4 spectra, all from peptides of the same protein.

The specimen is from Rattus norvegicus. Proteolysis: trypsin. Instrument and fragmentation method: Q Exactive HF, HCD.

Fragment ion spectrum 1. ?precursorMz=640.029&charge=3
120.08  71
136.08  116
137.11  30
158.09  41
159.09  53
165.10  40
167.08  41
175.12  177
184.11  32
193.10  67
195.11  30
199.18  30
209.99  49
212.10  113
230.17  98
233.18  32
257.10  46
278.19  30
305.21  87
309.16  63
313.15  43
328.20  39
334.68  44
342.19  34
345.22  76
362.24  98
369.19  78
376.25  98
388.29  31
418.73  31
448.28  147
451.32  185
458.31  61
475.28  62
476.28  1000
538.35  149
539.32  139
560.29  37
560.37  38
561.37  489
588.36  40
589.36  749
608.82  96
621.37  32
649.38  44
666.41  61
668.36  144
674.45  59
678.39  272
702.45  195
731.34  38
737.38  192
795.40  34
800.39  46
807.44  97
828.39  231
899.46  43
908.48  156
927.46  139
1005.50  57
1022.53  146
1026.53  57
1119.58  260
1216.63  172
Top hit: [TMTpro]-GNILPPNTEGYIGIR
Assignment confidence: 99%
Assigned peaks:
y1 +R 175.12
y3 +GI 345.22
y4 +I 458.31
y5 +Y 621.37
y6 +G 678.39
y7 +E 807.44
y8 +T 908.48
y9 +N 1022.53
y10 +P 1119.58
y10²⁺ 560.29
y11 +P 1216.63
y11²⁺ 608.82
b1 +[TMTpro]-G 362.24
b2 +N 476.28
b3 +I 589.36
b4 +L 702.45
y1-NH3 158.09
y3-NH3 328.20
y9-NH3 1005.50
a2 448.28
a3 561.37
a4 674.45
int PN-CO 184.11
int PP 195.11
int PN 212.10
int PPN 309.16
int PNT 313.15
imm(Y) 136.08
tag ion 305.21

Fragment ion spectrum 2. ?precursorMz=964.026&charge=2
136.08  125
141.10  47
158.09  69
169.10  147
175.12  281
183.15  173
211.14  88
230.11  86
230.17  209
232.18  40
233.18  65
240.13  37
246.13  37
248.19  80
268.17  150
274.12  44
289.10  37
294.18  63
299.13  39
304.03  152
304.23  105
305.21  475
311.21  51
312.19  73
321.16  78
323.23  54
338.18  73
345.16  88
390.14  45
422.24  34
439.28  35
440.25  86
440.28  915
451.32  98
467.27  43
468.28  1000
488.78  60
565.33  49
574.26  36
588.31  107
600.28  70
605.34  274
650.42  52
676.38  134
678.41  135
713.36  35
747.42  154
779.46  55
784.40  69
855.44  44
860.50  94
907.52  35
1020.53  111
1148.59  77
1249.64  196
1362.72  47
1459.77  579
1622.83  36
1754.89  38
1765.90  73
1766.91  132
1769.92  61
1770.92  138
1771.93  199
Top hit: [TMTpro]-YPITQC[Carbamidomethyl]LAAPAVYR
Assignment confidence: 99%
Assigned peaks:
y1 +R 175.12
y2 +Y 338.18
y5 +PAV 605.34
y6 +A 676.38
y7 +A 747.42
y8 +L 860.50
y9 +C[Carbamidomethyl] 1020.53
y10 +Q 1148.59
y11 +T 1249.64
y12 +I 1362.72
y13 +P 1459.77
b1 +[TMTpro]-Y 468.28
b2 +P 565.33
b3 +I 678.41
b4 +T 779.46
b5 +Q 907.52
y1-NH3 158.09
y2-NH3 321.16
y5-NH3 588.31
y8-NH3²⁺ 422.24
a1 440.28
a3 650.42
int AP-CO 141.10
int AP 169.10
int PI-CO 183.15
int PI 211.14
int TQ 230.11
int AAP 240.13
int C[Carbamidomethyl]L-CO 246.13
int PAV 268.17
int C[Carbamidomethyl]L 274.12
int QC[Carbamidomethyl] 289.10
int PIT-H2O 294.18
int PIT 312.19
int C[Carbamidomethyl]LA 345.16
int TQC[Carbamidomethyl] 390.14
int PITQ 440.25
int PITQC[Carbamidomethyl] 600.28
int PITQC[Carbamidomethyl]L 713.36
imm(Y) 136.08
tag ion 305.21

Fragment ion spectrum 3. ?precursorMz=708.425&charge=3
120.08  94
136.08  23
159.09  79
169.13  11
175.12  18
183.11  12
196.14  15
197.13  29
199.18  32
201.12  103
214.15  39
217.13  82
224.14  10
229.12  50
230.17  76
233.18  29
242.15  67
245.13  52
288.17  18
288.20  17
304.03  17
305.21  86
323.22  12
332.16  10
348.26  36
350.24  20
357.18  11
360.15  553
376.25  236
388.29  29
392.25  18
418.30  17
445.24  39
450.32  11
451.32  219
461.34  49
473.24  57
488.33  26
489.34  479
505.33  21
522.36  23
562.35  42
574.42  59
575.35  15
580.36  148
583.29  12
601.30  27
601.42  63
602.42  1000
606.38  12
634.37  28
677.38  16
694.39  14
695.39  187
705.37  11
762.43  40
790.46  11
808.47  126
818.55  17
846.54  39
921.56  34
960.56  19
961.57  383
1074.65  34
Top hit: [TMTpro]-AILPFDIQIIDEK[TMTpro]
Assignment confidence: 99%
Assigned peaks:
y1 +K[TMTpro] 451.32
y2 +E 580.36
y3 +D 695.39
y4 +I 808.47
y5 +I 921.56
b1 +[TMTpro]-A 376.25
b2 +I 489.34
b3 +L 602.42
b5 +PF 846.54
b6 +D 961.57
b7 +I 1074.65
y2-H2O 562.35
y3-H2O 677.38
y4-H2O 790.46
a1 348.26
a2 461.34
a3 574.42
a5 818.55
int DI-CO 201.12
int IQ-CO 214.15
int PF-CO 217.13
int DI 229.12
int IQ 242.15
int PF 245.13
int DIQ 357.18
int PFD 360.15
int LPFD 473.24
int PFDIQ 601.30
imm(F) 120.08
tag ion 305.21

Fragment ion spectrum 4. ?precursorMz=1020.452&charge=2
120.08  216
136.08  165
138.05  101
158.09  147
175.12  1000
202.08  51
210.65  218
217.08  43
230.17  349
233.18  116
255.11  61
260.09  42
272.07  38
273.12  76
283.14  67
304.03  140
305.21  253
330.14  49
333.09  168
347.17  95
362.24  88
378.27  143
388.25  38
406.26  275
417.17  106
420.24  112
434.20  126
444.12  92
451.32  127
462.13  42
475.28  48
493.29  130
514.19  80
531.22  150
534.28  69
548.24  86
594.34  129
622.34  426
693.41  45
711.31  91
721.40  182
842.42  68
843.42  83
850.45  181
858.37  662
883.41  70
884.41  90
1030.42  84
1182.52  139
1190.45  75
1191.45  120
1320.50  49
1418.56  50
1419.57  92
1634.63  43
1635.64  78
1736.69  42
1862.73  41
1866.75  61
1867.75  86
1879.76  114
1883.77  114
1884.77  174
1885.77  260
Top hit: [TMTpro]-TSEVEC[Carbamidomethyl]GDFYNSGDR
Assignment confidence: 99%
Assigned peaks:
y1 +R 175.12
y3 +GD 347.17
y4 +S 434.20
y5 +N 548.24
y6 +Y 711.31
y7 +F 858.37
y9 +GD 1030.42
y10 +C[Carbamidomethyl] 1190.45
y12 +VE 1418.56
y14 +SE 1634.63
b1 +[TMTpro]-T 406.26
b2 +S 493.29
b3 +E 622.34
b4 +V 721.40
b5 +E 850.45
b8 +C[Carbamidomethyl]GD 1182.52
y1-NH3 158.09
y2-NH3 273.12
y3-NH3 330.14
y4-NH3 417.17
y5-NH3 531.22
b2-H2O 475.28
a1 378.27
a3 594.34
a4 693.41
int NS 202.08
int SE 217.08
int SGD 260.09
int C[Carbamidomethyl]GD 333.09
int EC[Carbamidomethyl]GD 462.13
imm(F) 120.08
imm(Y) 136.08
tag ion 305.21
y14+i 1635.64

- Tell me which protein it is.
  medium-chain acyl-CoA ligase (Acsm1, A0A0G2K125).

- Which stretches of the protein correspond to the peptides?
  YPITQCLAAPAVYR (389-402), AILPFDIQIIDEK (472-484), GNILPPNTEGYIGIR (485-499), TSEVECGDFYNSGDR (519-533).

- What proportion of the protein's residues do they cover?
  They account for 57 of the protein's 652 residues (9%).